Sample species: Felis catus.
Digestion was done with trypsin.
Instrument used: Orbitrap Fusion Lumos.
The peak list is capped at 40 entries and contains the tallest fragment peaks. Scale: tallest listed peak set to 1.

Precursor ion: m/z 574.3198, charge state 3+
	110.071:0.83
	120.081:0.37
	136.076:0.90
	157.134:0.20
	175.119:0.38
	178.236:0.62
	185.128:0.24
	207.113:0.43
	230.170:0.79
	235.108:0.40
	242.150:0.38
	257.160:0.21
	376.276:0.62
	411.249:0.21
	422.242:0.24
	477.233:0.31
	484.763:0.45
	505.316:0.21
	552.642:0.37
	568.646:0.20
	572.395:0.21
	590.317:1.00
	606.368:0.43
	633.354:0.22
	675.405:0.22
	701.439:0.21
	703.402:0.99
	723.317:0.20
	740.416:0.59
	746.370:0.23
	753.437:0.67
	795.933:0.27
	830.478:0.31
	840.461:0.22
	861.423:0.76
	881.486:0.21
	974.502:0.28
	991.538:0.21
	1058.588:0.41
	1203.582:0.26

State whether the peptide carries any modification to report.
Yes, as follows: a TMT 6/10/11-plex tag on the N-terminus, carbamidomethylation on C2 and a TMT 6/10/11-plex tag on K10.

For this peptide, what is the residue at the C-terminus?
Lysine, written K.

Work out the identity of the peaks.
590.317	b3
703.402	b4
110.071	H immonium
230.170	whole tag
753.437	y4
376.276	y1
484.763	b6 2+
606.368	y3
120.081	F immonium
477.233	b2
840.461	b5
675.405	a4
881.486	y5
505.316	y2
568.646	prec-NH3 3+

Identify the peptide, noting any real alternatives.
[+229.1629]-SC[+57.0215]LLHQFTEK[+229.1629]
Confidence: 99%

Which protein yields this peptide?
Ras-related protein Rab-14 (A0ABI7X389), residues 267 to 276; number of other genes with the same peptide: 2.

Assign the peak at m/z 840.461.
The peak at m/z 840.461 is the ion b5, which here means the first 5 residues (SCLLH), charge 1+.